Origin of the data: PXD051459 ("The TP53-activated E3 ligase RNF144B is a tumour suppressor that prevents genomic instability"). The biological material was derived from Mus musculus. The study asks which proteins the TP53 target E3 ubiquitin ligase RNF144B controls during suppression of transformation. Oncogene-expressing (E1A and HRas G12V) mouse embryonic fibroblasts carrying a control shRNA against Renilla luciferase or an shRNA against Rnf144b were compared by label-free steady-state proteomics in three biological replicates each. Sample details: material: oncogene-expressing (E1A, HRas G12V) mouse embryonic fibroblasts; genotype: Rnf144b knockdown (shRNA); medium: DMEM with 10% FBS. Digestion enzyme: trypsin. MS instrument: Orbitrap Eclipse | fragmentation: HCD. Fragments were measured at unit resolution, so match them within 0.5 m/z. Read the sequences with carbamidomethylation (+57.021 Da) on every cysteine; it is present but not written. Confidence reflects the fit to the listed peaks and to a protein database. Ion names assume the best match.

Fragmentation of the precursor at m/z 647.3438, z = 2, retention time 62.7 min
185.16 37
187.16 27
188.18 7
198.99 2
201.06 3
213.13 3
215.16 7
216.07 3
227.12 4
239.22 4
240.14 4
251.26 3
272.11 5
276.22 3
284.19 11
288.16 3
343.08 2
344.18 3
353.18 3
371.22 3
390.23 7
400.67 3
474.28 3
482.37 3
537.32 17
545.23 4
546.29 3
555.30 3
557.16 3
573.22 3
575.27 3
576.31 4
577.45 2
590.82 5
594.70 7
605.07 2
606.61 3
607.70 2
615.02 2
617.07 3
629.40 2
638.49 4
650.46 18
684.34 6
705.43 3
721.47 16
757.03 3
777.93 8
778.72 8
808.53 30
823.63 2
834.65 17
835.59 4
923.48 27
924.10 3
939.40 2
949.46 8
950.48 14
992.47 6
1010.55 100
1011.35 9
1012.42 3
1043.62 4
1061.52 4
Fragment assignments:
| m/z | ion |
|---|---|
| 185.16 | b(2) |
| 276.22 | y(2) |
| 284.19 | b(3) |
| 353.18 | b(4)-H2O |
| 371.22 | b(4) |
| 390.23 | y(3) |
| 537.32 | y(4) |
| 650.46 | y(5) |
| 721.47 | y(6) |
| 808.53 | y(7) |
| 923.48 | y(8) |
| 992.47 | y(9)-H2O |
| 1010.55 | y(9) |
| 1011.35 | y(9) M+1 |
Best hit: ALVSDSALFNTR
P(correct): 0.99
Runners-up: none in contention
Calculated monoisotopic mass: 1292.6725 Da; Intensity explained: 55%; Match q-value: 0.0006; Protein match: Cytosolic phospholipase A2 (Pla2g4a, P47713); Location: 471-482; Organism: Mus musculus; Termini: one end was not made by the enzyme; Order taken from the database: A1-L2, T11-R12